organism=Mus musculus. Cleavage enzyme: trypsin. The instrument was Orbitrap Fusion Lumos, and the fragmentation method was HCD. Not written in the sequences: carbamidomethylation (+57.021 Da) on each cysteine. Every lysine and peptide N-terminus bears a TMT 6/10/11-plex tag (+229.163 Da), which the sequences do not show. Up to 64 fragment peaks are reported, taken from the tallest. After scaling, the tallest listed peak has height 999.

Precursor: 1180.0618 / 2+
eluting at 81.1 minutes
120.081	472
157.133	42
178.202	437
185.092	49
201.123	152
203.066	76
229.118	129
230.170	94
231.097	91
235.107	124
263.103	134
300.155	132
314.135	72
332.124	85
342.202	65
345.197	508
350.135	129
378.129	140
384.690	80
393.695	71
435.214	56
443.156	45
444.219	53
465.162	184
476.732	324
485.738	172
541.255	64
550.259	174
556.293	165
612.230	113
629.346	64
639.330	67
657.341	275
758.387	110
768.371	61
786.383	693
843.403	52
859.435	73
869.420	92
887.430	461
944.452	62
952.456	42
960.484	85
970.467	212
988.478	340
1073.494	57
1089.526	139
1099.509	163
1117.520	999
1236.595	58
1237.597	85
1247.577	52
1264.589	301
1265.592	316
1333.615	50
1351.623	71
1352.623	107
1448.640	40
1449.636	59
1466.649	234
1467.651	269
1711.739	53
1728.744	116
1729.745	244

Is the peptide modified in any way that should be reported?
Modifications to report: none.

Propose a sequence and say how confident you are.
* DPNTETTEFSDFDLLDALS (confidence 90%)

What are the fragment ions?
120.081  imm(F)
201.123  y2-H2O
203.066  int(SD)
229.118  int(DL)
230.170  tag ion
231.097  int(TE)
235.107  int(FS)
263.103  int(DF)
300.155  int(LDA)
332.124  int(FSD-H2O)
342.202  int(DLL)
345.197  b1
350.135  int(FSD)
378.129  int(DFD)
465.162  int(SDFD)
556.293  b3
629.346  a4
639.330  b4-H2O
657.341  b4
758.387  a5
768.371  b5-H2O
786.383  b5
859.435  a6
869.420  b6-H2O
887.430  b6
960.484  a7
970.467  b7-H2O
988.478  b7
1089.526  a8
1099.509  b8-H2O
1117.520  b8
1236.595  a9
1237.597  a9 iso1
1264.589  b9
1265.592  b9 iso1
1333.615  b10-H2O
1351.623  b10
1352.623  b10 iso1
1448.640  b11-H2O
1449.636  b11-H2O iso1
1466.649  b11
1467.651  b11 iso1
1728.744  b13

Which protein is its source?
Kininogen-1 (Kng1, O08677), residues 643 to 661.

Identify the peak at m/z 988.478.
m/z 988.478: b7, the first 7 residues (DPNTETT), charge 1+.

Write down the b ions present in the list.
b1, b3, b4, b5, b6, b7, b8, b9, b10, b11 and b13.